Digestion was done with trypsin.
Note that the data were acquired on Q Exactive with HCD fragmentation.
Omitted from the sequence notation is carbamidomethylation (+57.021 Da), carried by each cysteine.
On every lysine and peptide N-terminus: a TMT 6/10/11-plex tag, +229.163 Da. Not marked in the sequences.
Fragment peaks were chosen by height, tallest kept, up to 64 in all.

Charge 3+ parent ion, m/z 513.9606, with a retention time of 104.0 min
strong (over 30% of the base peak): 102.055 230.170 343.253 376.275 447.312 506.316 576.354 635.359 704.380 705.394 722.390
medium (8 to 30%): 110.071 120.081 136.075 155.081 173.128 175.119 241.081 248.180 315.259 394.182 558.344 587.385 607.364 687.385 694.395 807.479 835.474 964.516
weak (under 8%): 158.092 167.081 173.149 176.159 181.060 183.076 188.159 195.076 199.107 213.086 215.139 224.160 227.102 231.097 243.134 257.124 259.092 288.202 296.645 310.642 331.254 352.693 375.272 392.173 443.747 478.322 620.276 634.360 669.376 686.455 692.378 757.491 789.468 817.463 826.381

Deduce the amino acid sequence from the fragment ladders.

A neutral mass of 1538.860 Da follows from the precursor at m/z 513.9606 with charge 3+.

y ions in order from the C-terminus, measured from water plus a proton (19.018):
y1 376.275: +357.257 = K(+229.16)
y2 447.312: +71.037 = A
y3 576.354: +129.042 = E
y4 705.394: +129.040 = E
From the end of the y ladder to the whole peptide (MH+): 834.47 = a gap, not read here

b ladder as read from the N-terminus, with a proton (1.007) as the base:
b1 343.253: +342.246 = L/I with the terminal +229.16
b2 506.316: +163.063 = Y
b3 635.359: +129.043 = E
b4 722.390: +87.031 = S
b5 835.474: +113.084 = L/I
b6 964.516: +129.042 = E
Delta mass, final b ion to full peptide (MH+ minus water): 557.34 = a gap, not read here

The spectrum matches IYESIEEAK, whose calculated mass is 1538.860 Da. Caveat: nothing in these steps tells L from I.

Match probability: 99%
Annotation: {"y1+": 376.275, "b4+": 722.390, "y2+": 447.312, "b3+": 635.359, "tag ion": 230.170, "immonium E": 102.055, "b4-H2O+": 704.380, "b1+": 343.253, "y3+": 576.354, "y4+": 705.394, "b2+": 506.316, "immonium Y": 136.075, "a1+": 315.259, "a4+": 694.395, "internal-EE-H2O": 241.081, "y4-H2O+": 687.385, "a3+": 607.364, "b5+": 835.474, "y3-H2O+": 558.344, "a5+": 807.479, "b6+": 964.516, "y2++": 224.160, "internal-EE": 259.092, "b5-H2O+": 817.463, "internal-EE-CO": 231.097, "internal-IE": 243.134, "a2+": 478.322, "internal-IE-CO": 215.139}